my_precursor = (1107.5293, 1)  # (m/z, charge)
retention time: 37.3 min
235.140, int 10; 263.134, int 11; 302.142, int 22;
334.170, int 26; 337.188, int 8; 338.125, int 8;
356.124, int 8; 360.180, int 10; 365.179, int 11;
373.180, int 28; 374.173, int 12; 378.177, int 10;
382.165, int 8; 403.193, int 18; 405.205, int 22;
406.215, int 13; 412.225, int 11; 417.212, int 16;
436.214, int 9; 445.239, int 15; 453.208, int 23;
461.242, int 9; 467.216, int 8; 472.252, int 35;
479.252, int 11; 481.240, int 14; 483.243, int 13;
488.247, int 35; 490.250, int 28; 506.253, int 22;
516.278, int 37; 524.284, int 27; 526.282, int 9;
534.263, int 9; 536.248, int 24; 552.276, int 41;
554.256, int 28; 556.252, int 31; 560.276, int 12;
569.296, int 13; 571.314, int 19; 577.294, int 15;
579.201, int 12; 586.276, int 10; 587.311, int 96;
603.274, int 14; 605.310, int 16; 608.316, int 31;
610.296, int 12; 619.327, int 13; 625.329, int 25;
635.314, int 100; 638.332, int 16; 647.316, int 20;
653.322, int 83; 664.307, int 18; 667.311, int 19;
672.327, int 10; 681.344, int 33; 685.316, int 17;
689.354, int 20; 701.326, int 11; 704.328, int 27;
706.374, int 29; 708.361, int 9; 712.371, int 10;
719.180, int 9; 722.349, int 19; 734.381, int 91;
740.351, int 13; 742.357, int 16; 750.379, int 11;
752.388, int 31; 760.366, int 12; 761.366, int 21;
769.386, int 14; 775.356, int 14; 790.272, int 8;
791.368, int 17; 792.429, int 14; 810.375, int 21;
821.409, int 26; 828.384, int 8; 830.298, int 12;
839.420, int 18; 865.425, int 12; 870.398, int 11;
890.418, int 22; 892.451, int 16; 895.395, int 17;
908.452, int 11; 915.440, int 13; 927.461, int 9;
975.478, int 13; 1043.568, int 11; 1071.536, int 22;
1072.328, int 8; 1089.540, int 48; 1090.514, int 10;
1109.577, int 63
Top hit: YVAAFTVSSY
Probability: 0.99
Alternatives: none in contention
Modified residues: none | Molecular formula: C53H74N10O16 | Error: -5.8 ppm | Intensity explained: 29% | Bond coverage: 7 of 9 | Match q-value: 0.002 | Protein match: Oxysterol-binding protein 1 (OSBP, P22059) | Protein positions: 475-484 | Protein's organism: Homo sapiens | Neutral mass: 1106.522 Da
Peaks accounted for: 235.140 -> a2, 263.134 -> b2, 334.170 -> b3, 338.125 -> y3-H2O, 405.205 -> b4, 524.284 -> a5, 534.263 -> b5-H2O, 552.276 -> b5, 556.252 -> y5, 625.329 -> a6, 635.314 -> b6-H2O, 653.322 -> b6, 685.316 -> y6-H2O, 734.381 -> b7-H2O, 752.388 -> b7, 821.409 -> b8-H2O, 839.420 -> b8, 908.452 -> b9-H2O, 1090.514 -> prec-NH3

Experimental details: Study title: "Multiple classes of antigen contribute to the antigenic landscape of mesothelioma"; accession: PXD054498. The sample originates from Homo sapiens. Sample conditions: material: pleural effusion cells; clinical group: epithelioid malignant pleural mesothelioma; extract: HLA class I peptides (W6/32 immunoprecipitation). A protease was not used on the sample before the peptides were measured. The measurements were made on Bruker Daltonics timsTOF series.